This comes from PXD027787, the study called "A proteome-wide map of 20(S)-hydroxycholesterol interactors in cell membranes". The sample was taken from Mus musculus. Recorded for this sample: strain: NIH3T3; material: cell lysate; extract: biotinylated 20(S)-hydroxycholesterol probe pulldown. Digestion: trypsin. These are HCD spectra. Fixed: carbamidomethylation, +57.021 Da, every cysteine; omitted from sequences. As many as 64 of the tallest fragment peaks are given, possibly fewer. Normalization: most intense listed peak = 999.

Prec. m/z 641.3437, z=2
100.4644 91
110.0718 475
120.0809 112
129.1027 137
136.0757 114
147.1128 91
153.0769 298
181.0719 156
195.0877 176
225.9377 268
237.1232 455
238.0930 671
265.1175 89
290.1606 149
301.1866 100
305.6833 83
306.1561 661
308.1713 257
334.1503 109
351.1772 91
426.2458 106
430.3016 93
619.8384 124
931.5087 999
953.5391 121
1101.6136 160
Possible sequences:
1) (carb)-HGLPSTDTLGLK: 35%
Peak annotations: 147.1128 = y1 +K, 430.3016 = y4 +LGL, 931.5087 = y9, 1101.6136 = y11 +GL, 181.0719 = b1 +(carb)-H, 238.0930 = b2 +G, 351.1772 = b3 +L, 129.1027 = y1-H2O, 153.0769 = a1, 110.0718 = imm. H